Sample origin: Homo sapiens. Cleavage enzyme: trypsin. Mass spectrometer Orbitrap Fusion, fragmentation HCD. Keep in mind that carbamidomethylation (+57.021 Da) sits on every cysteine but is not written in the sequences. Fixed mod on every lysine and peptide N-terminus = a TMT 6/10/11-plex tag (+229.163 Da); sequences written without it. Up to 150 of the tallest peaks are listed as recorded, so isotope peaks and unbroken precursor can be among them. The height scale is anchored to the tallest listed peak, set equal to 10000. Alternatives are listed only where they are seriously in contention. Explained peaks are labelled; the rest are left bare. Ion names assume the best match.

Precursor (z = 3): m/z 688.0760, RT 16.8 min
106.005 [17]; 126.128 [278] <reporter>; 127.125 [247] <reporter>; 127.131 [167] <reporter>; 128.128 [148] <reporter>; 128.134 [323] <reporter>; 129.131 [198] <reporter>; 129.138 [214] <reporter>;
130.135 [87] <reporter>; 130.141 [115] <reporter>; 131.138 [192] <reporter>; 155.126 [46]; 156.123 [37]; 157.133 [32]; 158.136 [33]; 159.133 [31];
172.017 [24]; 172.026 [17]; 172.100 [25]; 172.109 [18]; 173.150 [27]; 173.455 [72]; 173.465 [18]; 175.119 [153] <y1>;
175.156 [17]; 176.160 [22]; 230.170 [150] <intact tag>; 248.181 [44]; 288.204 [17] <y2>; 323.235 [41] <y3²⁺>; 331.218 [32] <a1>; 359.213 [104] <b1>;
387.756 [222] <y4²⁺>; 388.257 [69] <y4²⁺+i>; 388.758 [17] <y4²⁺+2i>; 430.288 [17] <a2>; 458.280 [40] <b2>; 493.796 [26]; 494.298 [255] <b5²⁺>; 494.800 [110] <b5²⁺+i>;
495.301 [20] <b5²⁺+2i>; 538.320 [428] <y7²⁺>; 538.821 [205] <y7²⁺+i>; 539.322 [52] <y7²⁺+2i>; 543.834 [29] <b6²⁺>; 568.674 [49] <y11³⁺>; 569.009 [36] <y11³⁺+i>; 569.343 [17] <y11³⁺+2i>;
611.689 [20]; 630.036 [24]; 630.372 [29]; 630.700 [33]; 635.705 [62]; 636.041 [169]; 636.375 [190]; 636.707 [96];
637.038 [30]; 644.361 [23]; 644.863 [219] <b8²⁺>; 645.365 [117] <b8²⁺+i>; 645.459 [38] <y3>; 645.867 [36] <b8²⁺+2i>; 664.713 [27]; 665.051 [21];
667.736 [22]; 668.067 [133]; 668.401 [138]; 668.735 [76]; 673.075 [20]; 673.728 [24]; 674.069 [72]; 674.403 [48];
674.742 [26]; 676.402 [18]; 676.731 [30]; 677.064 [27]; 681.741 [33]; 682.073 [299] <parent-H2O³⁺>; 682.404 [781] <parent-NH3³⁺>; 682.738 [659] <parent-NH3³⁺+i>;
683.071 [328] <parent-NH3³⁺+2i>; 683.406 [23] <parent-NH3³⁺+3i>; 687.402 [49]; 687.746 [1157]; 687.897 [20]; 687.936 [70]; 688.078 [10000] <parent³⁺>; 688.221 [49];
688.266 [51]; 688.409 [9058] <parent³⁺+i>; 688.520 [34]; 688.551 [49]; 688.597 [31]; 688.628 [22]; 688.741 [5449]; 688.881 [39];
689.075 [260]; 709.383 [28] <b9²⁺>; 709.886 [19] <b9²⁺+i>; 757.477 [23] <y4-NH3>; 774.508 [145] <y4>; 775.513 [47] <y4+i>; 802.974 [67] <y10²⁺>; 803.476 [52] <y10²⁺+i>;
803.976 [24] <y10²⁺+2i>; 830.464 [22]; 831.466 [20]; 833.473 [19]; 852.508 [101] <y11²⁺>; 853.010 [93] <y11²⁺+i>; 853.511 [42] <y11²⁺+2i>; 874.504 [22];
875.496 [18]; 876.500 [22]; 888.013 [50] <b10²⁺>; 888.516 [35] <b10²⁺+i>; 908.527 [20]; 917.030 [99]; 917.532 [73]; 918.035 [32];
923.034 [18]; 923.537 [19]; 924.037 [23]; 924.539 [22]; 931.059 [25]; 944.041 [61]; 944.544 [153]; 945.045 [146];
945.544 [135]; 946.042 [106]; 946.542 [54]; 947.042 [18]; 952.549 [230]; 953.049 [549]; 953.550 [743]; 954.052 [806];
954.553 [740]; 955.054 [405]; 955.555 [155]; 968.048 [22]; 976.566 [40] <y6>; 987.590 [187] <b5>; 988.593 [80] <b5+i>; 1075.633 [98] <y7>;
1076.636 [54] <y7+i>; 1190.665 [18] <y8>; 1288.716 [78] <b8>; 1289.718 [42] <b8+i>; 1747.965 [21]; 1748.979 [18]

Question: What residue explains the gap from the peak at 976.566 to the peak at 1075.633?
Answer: The distance between the peaks is 99.067, which fits the residue mass of valine (V), 99.068.

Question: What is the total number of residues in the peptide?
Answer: It contains 12 residues.

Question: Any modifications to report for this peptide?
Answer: None to report.

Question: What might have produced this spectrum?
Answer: EVGKDVSDEKLR - 0.99